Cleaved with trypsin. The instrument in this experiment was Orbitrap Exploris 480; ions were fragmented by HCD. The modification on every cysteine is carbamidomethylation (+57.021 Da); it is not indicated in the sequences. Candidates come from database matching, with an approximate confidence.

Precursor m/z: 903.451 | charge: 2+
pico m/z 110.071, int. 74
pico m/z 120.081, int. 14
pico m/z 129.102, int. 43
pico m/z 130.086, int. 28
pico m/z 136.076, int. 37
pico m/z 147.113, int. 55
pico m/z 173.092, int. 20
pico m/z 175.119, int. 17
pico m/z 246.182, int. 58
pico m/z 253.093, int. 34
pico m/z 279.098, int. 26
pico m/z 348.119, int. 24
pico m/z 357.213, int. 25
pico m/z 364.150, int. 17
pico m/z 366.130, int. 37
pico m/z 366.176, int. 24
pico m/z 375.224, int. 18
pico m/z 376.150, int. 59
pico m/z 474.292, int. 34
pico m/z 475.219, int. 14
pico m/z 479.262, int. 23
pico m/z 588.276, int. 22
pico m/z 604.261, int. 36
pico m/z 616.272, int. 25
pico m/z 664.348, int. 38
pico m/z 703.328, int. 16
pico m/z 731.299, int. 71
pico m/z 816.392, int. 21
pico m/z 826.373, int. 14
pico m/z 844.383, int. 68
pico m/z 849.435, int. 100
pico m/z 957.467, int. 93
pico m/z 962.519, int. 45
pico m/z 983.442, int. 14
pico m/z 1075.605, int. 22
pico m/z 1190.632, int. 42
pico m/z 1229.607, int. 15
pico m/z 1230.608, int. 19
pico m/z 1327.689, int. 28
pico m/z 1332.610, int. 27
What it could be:
  YDSIHDILPYDVEVK: 99%
Modifications: none | Formula: C83H124N18O27 | Theoretical neutral mass: 1804.8883 Da | Share of listed intensity explained: 92% | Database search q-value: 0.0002 | Order not fixed by the main ion series: Y1-D2, P9-D11
Explained peaks: 147.11 is y1, 246.18 is y2, 375.22 is y3, 474.29 is y4, 849.44 is y7, 962.52 is y8, 1075.61 is y9, 1190.63 is y10, 1327.69 is y11, 664.35 is y11^2, 279.10 is b2, 366.13 is b3, 616.27 is b5, 731.30 is b6, 844.38 is b7, 957.47 is b8, 1332.61 is b11, 129.10 is y1-H2O, 130.09 is y1-NH3, 357.21 is y3-H2O, 348.12 is b3-H2O, 826.37 is b7-H2O, 588.28 is a5, 816.39 is a7, 253.09 is internal-HD, 366.18 is internal-IHD, 376.15 is internal-PYD, 475.22 is internal-PYDV, 479.26 is internal-IHDI, 604.26 is internal-PYDVE, 703.33 is internal-PYDVEV, 110.07 is imm(H), 136.08 is imm(Y)